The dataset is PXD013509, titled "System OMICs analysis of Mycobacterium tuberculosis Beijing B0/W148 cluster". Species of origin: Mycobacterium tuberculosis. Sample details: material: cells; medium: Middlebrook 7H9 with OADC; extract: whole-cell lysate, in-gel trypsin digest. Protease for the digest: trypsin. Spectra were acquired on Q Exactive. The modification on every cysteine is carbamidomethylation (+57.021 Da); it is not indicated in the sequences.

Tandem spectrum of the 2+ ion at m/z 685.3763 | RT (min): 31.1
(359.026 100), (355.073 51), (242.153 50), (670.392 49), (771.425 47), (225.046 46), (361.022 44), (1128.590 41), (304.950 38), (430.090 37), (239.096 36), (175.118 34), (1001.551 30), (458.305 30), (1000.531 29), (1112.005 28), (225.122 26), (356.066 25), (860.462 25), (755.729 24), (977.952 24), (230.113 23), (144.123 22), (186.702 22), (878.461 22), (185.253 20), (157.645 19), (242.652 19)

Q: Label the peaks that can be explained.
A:
* 175.118 = y1
* 458.305 = y4
* 670.392 = y6
* 771.425 = y7
* 1000.531 = y9
* 1128.590 = y10
* 242.153 = b2
* 225.122 = b2-NH3

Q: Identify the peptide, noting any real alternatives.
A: LQQTQTPDLAVR
How sure: confident

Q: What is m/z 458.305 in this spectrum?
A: Identity of m/z 458.305: y4 - the last 4 residues (LAVR), charge 1+.

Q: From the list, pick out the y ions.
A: y1, y4, y6, y7, y9 and y10.